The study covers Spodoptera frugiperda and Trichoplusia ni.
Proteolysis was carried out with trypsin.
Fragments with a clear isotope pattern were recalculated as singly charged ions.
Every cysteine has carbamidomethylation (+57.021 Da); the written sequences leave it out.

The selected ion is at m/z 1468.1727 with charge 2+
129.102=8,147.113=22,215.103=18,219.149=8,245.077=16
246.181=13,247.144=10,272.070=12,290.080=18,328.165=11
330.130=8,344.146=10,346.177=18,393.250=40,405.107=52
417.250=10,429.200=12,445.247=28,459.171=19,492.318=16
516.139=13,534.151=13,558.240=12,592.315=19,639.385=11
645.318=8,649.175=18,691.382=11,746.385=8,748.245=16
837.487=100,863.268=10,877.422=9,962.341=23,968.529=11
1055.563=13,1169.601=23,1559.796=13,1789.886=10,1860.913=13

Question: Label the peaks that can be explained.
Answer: y1-H2O at 129.10, y1 at 147.11, b2 at 215.10, int FV-CO at 219.15, int DE at 245.08, y2 at 246.18, int FV at 247.14, int EC-H2O at 272.07, int EC at 290.08, int PTF-H2O at 328.17, int DVD at 330.13, int VDE at 344.15, int PTF at 346.18, y3 at 393.25, int DEC at 405.11, b4 at 429.20, int PTFV at 445.25, int DVDE at 459.17, y4 at 492.32, int DECE at 534.15, b5 at 558.24, int PTFVF at 592.32, y5 at 639.39, int PTFVFV at 691.38, y7 at 837.49, b8 at 962.34, y8 at 968.53, y9 at 1055.56, y10 at 1169.60, y13 at 1559.80, y15 at 1789.89, y16 at 1860.91

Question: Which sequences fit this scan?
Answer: VDVDECEDIATEYNINSMPTFVFVK
Estimated confidence: 99%